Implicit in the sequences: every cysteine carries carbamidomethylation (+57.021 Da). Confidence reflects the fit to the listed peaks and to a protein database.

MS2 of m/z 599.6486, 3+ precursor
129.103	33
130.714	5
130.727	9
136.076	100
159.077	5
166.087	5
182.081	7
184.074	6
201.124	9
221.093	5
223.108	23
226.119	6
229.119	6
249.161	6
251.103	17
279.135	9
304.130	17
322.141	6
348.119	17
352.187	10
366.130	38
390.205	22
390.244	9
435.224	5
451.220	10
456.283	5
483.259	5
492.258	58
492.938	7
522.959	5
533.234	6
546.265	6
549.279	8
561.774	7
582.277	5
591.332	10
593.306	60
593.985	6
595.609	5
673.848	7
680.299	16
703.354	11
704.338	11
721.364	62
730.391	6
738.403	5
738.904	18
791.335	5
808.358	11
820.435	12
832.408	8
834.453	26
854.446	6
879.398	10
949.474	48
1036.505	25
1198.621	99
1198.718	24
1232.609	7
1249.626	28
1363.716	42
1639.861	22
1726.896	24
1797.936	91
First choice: ASYLLKNKAQFEDRN, near certain
Molecular formula: C79H125N23O25
Calculated monoisotopic mass: 1795.9217 Da
Mass error: +1.3 ppm
Backbone bonds with an ion: 8 of 14
Protein match: Protein dpy-30 homolog (DPY30, Q9C005)
Location: 85-99
Protein's organism: Homo sapiens
Residues whose order the peaks leave open: A1-S2, K6-K8, E12-N15
Annotated peaks: 533.234 y4; 680.299 y5; 808.358 y6; 879.398 y7; 1249.626 y10; 738.403 y12++; 159.077 b2; 322.141 b3; 435.224 b4; 791.335 y6-NH3; 1232.609 y10-NH3; 854.446 y14-H2O++; 304.130 b3-H2O; 136.076 immonium Y

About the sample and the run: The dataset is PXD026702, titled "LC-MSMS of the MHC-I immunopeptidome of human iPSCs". The analysed material came from Homo sapiens. Digestion: none; peptides measured without protease treatment. Recorded on Q Exactive HF.